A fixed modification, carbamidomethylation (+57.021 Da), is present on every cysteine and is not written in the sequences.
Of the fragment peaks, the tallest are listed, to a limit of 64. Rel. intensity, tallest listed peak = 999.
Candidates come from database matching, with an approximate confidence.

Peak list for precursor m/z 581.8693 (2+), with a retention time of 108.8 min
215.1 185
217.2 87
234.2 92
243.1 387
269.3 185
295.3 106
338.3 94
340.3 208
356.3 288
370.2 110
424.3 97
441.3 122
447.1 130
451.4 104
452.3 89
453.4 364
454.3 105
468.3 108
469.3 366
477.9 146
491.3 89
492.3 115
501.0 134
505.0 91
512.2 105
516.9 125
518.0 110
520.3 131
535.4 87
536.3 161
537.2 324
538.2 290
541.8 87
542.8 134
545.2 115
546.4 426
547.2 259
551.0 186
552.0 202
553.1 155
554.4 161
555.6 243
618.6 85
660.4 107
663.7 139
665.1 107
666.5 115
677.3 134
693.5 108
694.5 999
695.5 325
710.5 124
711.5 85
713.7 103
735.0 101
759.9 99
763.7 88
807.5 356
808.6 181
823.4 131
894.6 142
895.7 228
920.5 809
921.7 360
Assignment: LELLLQIANK[Label:13C(6)15N(2)]
Est. probability: 99%
Also possible: none
Modifications: a heavy SILAC label on K10
Error: +2.4 ppm
Explained intensity: 48%
Bond coverage: 6 of 9
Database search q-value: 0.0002
Species: Homo sapiens
Order not shown by the fragments: L1-E2, L5-Q6, N9-K10
Matched peaks:
215.1 185 a2
217.2 87 ?
234.2 92 ?
243.1 387 b2
269.3 185 y2
295.3 106 ?
338.3 94 ?
340.3 208 y3
356.3 288 b3
370.2 110 ?
424.3 97 ?
441.3 122 a4
447.1 130 ?
451.4 104 b4-H2O
452.3 89 ?
453.4 364 y4
454.3 105 y4 M+1
468.3 108 ?
469.3 366 b4
477.9 146 ?
491.3 89 ?
492.3 115 ?
501.0 134 ?
505.0 91 ?
512.2 105 ?
516.9 125 ?
518.0 110 ?
520.3 131 ?
535.4 87 ?
536.3 161 ?
537.2 324 ?
538.2 290 ?
541.8 87 ?
542.8 134 ?
545.2 115 ?
546.4 426 ?
547.2 259 ?
551.0 186 ?
552.0 202 ?
553.1 155 ?
554.4 161 ?
555.6 243 ?
618.6 85 ?
660.4 107 ?
663.7 139 ?
665.1 107 ?
666.5 115 ?
677.3 134 ?
693.5 108 b6-NH3
694.5 999 y6
695.5 325 y6 M+1
710.5 124 b6
711.5 85 ?
713.7 103 ?
735.0 101 ?
759.9 99 ?
763.7 88 ?
807.5 356 y7
808.6 181 y7 M+1
823.4 131 ?
894.6 142 b8
895.7 228 ?
920.5 809 y8
921.7 360 y8 M+1

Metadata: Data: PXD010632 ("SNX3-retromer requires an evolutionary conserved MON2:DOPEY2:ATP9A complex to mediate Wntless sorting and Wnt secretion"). Species of origin: Homo sapiens. Sample conditions: strain: RPE-1; material: cell lysate; extract: GFP nanotrap immunoprecipitation; silac channels: GFP (light), GFP-SNX3 (medium), GFP-SNX12 (heavy). Enzyme: trypsin. Tandem mass spectra were obtained on LTQ Orbitrap Velos by means of CID fragmentation. Fragment tolerance: 0.5 m/z.